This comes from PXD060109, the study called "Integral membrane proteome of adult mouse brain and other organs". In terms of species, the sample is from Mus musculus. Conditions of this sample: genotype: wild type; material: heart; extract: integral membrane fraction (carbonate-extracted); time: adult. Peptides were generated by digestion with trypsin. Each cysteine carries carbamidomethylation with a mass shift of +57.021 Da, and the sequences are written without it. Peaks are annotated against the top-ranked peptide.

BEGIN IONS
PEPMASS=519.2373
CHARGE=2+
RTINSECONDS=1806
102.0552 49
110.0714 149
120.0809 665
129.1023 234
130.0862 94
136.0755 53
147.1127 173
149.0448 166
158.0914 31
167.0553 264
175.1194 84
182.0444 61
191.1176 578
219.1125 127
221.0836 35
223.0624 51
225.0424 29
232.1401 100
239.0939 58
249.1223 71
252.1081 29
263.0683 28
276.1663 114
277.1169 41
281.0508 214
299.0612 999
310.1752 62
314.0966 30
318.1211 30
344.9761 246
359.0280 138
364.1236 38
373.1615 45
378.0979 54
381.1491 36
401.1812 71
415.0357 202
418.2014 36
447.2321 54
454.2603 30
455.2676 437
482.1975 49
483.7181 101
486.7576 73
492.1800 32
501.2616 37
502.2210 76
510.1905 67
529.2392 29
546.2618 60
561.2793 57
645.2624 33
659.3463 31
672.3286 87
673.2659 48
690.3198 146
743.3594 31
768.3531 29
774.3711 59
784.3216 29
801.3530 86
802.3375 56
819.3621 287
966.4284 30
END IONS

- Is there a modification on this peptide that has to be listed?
  None.

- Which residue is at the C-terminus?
  K = lysine.

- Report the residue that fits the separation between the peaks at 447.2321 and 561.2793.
  It works out to 114.0472, which fits asparagine (N) (residue mass 114.0429).

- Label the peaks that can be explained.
  147.1127 y1 +K, 310.1752 y2 +Y, 447.2321 y3 +H, 561.2793 y4 +N, 690.3198 y5 +E, 819.3621 y6 +E, 966.4284 y7 +F, 483.7181 y7^2, 219.1125 b2 +AF, 129.1023 y1-H2O, 130.0862 y1-NH3, 801.3530 y6-H2O, 802.3375 y6-NH3, 401.1812 y6-H2O^2, 191.1176 a2, 381.1491 internal ENH, 510.1905 internal EENH, 102.0552 immonium E, 110.0714 immonium H, 120.0809 immonium F, 136.0755 immonium Y

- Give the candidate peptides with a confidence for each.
  AFEENHYK, secure

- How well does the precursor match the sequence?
  We calculate m/z 519.2380, so the error is -1.3 ppm.

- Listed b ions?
  b2.

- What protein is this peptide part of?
  Metalloreductase STEAP3 (Steap3, Q8CI59), residues 418 to 425.